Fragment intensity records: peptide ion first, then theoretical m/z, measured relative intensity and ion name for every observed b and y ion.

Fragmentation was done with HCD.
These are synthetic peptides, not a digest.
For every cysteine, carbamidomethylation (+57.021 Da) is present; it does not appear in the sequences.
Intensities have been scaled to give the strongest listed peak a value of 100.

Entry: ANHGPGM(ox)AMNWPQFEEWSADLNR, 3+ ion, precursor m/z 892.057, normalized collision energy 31
162.077;3 (b3²⁺)
175.119;100 (y1)
186.087;26 (b2)
259.140;3 (y4²⁺)
289.162;6 (y2)
323.146;11 (b3)
376.661;10 (b8²⁺)
380.168;9 (b4)
402.246;63 (y3)
517.273;21 (y4)
588.310;25 (y5)
592.242;2 (b11²⁺)
640.769;10 (b12²⁺)
675.342;95 (y6)
681.277;10 (b7)
746.347;18 (y12²⁺)
752.314;11 (b8)
839.386;18 (y13²⁺)
861.421;51 (y7)
883.355;60 (b9)
907.375;8 (b16²⁺)
990.464;47 (y8)
997.398;51 (b10)
1000.414;10 (b17²⁺)
1119.506;92 (y9)
1183.477;31 (b11)
1266.575;45 (y10)
1280.530;31 (b12)
1394.634;25 (y11)
1408.589;2 (b13)
1491.686;34 (y12)
1677.766;7 (y13)

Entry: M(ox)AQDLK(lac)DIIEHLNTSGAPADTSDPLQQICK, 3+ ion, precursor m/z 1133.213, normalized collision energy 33
147.113;27 (y1)
219.080;70 (b2)
347.138;100 (b3)
462.165;100 (b4)
575.249;42 (b5)
775.365;18 (b6)
800.885;7 (y15²⁺)
805.398;9 (b13²⁺)
890.392;29 (b7)
963.467;7 (b17²⁺)
1003.477;19 (b8)
1047.512;9 (b19²⁺)
1088.541;9 (y9)
1245.603;15 (b10)
1382.662;13 (b11)
1412.195;8 (y25²⁺)
1495.746;12 (b12)
1590.280;10 (y28²⁺)
1600.764;14 (y15)
1609.789;12 (b13)
1925.927;19 (b17)

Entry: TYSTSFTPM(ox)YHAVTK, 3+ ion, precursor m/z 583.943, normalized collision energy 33
147.113;57 (y1)
248.160;33 (y2)
265.118;56 (b2)
347.229;12 (y3)
352.150;9 (b3)
418.266;17 (y4)
481.742;59 (y8²⁺)
532.266;39 (y9²⁺)
540.230;35 (b5)
555.325;24 (y5)
865.424;7 (y7)
962.476;100 (y8)
1063.524;29 (y9)
1210.593;9 (y10)
1297.625;7 (y11)

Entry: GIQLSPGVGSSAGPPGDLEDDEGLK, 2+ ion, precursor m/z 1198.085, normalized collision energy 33
147.113;5 (y1)
171.113;19 (b2)
299.171;82 (b3)
317.218;9 (y3)
412.255;23 (b4)
446.261;20 (y4)
499.287;21 (b5)
561.288;23 (y5)
671.312;8 (y13²⁺)
676.315;11 (y6)
752.430;13 (b8)
805.357;12 (y7)
918.441;35 (y8)
948.945;84 (y20²⁺)
992.461;13 (y21²⁺)
1033.468;8 (y9)
1090.490;18 (y10)
1187.543;24 (y11)
1284.595;100 (y12)
1341.617;79 (y13)
1412.654;25 (y14)
1499.686;14 (y15)
1586.718;9 (y16)
1643.740;48 (y17)
1896.882;32 (y20)

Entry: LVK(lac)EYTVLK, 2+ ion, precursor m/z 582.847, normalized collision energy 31
147.113;44 (y1)
213.160;49 (b2)
260.197;24 (y2)
312.192;6 (y5²⁺)
359.265;4 (y3)
413.276;17 (b3)
460.313;9 (y4)
476.771;15 (y7²⁺)
526.305;14 (y8²⁺)
542.318;5 (b4)
623.376;26 (y5)
752.419;53 (y6)
905.498;1 (b7)
952.535;100 (y7)
1051.603;19 (y8)

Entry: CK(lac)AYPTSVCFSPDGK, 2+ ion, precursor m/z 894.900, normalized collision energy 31
147.113;36 (y1)
204.134;33 (y2)
319.161;15 (y3)
361.154;3 (b2)
416.214;100 (y4)
440.697;9 (b7²⁺)
490.231;4 (b8²⁺)
503.246;76 (y5)
650.314;24 (y6)
793.355;4 (b6)
996.445;3 (y9)

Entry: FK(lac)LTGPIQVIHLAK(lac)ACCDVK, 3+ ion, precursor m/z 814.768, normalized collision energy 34
147.113;25 (y1)
246.181;35 (y2)
348.192;100 (b2)
461.276;23 (b3)
952.423;9 (y7)

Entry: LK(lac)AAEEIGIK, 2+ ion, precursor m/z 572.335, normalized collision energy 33
147.113;13 (y1)
260.197;4 (y2)
314.207;31 (b2)
317.218;26 (y3)
385.245;10 (b3)
430.302;15 (y4)
456.282;1 (b4)
515.793;9 (y9²⁺)
559.345;7 (y5)
585.324;1 (b5)
688.388;9 (y6)
714.367;2 (b6)
759.425;36 (y7)
830.462;100 (y8)
1030.578;14 (y9)

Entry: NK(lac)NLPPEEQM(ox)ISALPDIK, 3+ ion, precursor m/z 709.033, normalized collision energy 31
147.113;100 (y1)
215.108;9 (b3²⁺)
260.197;52 (y2)
320.177;12 (b5²⁺)
328.703;5 (y6²⁺)
375.224;10 (y3)
429.209;38 (b3)
472.277;89 (y4)
497.746;7 (b8²⁺)
542.293;74 (b4)
566.308;25 (y10²⁺)
585.361;11 (y5)
635.293;25 (b10²⁺)
639.346;19 (b5)
691.835;20 (b11²⁺)
695.350;25 (y12²⁺)
735.351;88 (b12²⁺)
743.430;31 (y7)
827.411;6 (b14²⁺)
856.514;23 (y8)
905.966;8 (y16²⁺)
994.484;8 (b8)
1003.549;41 (y9)
1122.543;8 (b9)
1131.608;3 (y10)
1269.578;4 (b10)

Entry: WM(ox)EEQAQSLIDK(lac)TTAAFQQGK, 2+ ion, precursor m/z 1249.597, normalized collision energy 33
147.113;8 (y1)
204.134;28 (y2)
332.193;51 (y3)
334.122;60 (b2)
460.251;53 (y4)
463.165;37 (b3)
592.207;29 (b4)
607.320;93 (y5)
678.357;100 (y6)
720.266;19 (b5)
749.394;53 (y7)
791.303;21 (b6)
850.442;54 (y8)
919.361;11 (b7)
951.489;57 (y9)
1151.605;52 (y10)
1232.562;10 (b10)
1266.632;75 (y11)
1379.717;50 (y12)
1492.801;21 (y13)
1579.833;45 (y14)
1707.891;7 (y15)
1778.928;19 (y16)

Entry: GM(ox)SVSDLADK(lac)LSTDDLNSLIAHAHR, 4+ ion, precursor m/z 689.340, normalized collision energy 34
175.119;52 (y1)
205.064;24 (b2)
260.641;4 (y4²⁺)
292.096;19 (b3)
296.159;5 (y5²⁺)
312.178;23 (y2)
383.215;38 (y3)
391.165;8 (b4)
452.759;5 (y8²⁺)
478.197;5 (b5)
509.781;9 (y9²⁺)
520.274;47 (y4)
566.323;15 (y10²⁺)
591.311;100 (y5)
593.224;9 (b6)
623.836;22 (y11²⁺)
681.350;25 (y12²⁺)
704.395;70 (y6)
706.308;11 (b7)
731.873;37 (y13²⁺)
775.390;93 (y14²⁺)
777.345;10 (b8)
817.479;32 (y7)
831.932;52 (y15²⁺)
892.372;13 (b9)
904.511;49 (y8)
931.990;9 (y16²⁺)
989.503;14 (y17²⁺)
1018.554;64 (y9)
1025.022;9 (y18²⁺)
1092.488;11 (b10)
1131.638;11 (y10)
1246.665;10 (y11)
1361.692;8 (y12)
1549.772;10 (y14)